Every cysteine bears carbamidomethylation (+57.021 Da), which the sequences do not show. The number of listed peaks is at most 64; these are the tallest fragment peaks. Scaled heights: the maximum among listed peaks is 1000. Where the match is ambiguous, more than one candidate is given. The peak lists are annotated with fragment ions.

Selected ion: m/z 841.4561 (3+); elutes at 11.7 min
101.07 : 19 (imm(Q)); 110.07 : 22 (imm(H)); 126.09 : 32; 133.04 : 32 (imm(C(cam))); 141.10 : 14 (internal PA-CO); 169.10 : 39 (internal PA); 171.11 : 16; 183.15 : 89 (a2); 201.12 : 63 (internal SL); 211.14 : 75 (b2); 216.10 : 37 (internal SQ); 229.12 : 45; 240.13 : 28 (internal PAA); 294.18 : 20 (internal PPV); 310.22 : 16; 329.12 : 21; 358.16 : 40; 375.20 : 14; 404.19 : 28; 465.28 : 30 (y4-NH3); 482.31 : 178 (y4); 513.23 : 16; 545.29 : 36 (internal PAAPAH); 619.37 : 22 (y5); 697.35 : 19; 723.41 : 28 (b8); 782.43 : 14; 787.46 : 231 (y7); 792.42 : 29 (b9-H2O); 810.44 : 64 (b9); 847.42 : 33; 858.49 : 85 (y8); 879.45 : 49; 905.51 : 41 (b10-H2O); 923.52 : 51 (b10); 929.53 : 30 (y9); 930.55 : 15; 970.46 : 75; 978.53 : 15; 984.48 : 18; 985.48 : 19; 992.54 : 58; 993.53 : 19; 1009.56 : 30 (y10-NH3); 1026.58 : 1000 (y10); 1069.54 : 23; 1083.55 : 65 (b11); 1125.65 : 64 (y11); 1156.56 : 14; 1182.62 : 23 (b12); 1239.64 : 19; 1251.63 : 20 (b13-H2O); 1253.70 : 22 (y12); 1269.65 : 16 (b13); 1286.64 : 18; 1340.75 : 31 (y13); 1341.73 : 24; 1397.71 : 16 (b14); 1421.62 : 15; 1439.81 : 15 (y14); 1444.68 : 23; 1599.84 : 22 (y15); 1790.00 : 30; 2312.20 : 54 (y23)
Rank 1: LPPVGSTASLCVSQVPAAPAHPPLR (confidence 98%)
Calculated monoisotopic mass: 2521.3475 Da
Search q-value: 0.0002
Order not shown by the fragments: L1-P2, P3-A8, P19-A20, P22-R25

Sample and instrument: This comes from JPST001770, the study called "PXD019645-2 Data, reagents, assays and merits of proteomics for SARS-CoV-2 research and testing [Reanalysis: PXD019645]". Protease used: trypsin. Mass spectrometer used: Orbitrap Fusion Lumos.